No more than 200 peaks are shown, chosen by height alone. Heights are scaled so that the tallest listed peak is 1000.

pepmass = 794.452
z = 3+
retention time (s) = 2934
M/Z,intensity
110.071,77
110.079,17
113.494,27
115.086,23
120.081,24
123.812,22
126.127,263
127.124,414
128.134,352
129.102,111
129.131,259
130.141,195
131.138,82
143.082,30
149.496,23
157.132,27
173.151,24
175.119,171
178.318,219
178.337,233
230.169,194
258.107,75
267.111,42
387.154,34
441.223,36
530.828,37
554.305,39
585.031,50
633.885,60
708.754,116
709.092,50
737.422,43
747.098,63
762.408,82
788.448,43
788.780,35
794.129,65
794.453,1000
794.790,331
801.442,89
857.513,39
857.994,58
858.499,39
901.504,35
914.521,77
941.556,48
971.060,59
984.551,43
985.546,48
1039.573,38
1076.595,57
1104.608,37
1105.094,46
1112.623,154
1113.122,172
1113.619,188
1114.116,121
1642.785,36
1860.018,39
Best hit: AADEIEK[TMT6plex]EK[TMT6plex]ELLIHER 0.99
PTMs: a TMT 6/10/11-plex tag on K7 and a TMT 6/10/11-plex tag on K9
Matched intensity: 67%
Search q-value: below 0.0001
Protein: Ubiquitin thioesterase otulin (OTULIN, Q96BN8)
Residues: 58-73
Residues the ladder does not order: E6-E8, K9-E10, H14-E15
Labelled peaks: 110.07 is Imm-H; 115.09 is a2; 126.13 is tag reporter; 127.12 is tag reporter; 128.13 is tag reporter; 129.13 is tag reporter; 130.14 is tag reporter; 131.14 is tag reporter; 143.08 is b2; 175.12 is y1; 230.17 is intact tag; 258.11 is b3; 387.15 is b4; 441.22 is y3; 554.31 is y4; 633.89 is y8(2+); 708.75 is y13(3+); 709.09 is y13(3+)+i; 747.10 is y14(3+); 788.45 is prec-H2O(3+); 788.78 is prec-H2O(3+)+i; 794.45 is prec(3+); 794.79 is prec(3+)+i; 801.44 is b10(2+); 857.99 is b11(2+); 858.50 is b11(2+)+i; 914.52 is b12(2+); 941.56 is y11(2+); 971.06 is b13(2+)

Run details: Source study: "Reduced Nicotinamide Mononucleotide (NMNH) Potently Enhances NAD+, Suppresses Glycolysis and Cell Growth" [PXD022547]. Sample: Homo sapiens. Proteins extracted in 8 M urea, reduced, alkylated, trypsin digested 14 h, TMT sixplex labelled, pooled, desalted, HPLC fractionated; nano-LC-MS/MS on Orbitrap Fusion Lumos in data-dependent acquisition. The sample: material: cultured cells. Peptides were generated by digestion with trypsin. Fragmentation: HCD; instrument: Orbitrap Fusion Lumos.